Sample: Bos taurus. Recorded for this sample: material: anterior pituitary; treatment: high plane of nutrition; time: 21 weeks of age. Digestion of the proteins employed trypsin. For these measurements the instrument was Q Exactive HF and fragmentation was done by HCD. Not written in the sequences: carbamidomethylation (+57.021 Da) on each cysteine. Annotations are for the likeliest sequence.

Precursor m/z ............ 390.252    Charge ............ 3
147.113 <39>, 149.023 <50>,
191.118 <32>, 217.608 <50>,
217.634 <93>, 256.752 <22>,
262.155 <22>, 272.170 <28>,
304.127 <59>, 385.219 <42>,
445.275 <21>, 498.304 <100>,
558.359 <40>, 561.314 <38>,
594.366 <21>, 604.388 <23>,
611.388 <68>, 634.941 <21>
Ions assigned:
m/z 147.113: y1
m/z 445.275: y4
m/z 558.359: y5
m/z 385.219: b3
m/z 498.304: b4
m/z 611.388: b5
m/z 594.366: b5-NH3
Proposed peptide: LRDILLQGLK, 0.99
PTMs: none
Share of listed intensity explained: 43%
Cleavages seen: 5 of 9
Protein: Serine/threonine-protein kinase VRK1 (VRK1, Q32PI1)
Residues: 320-329
Species: Bos taurus
Residues whose order the peaks leave open: L1-D3, Q7-L9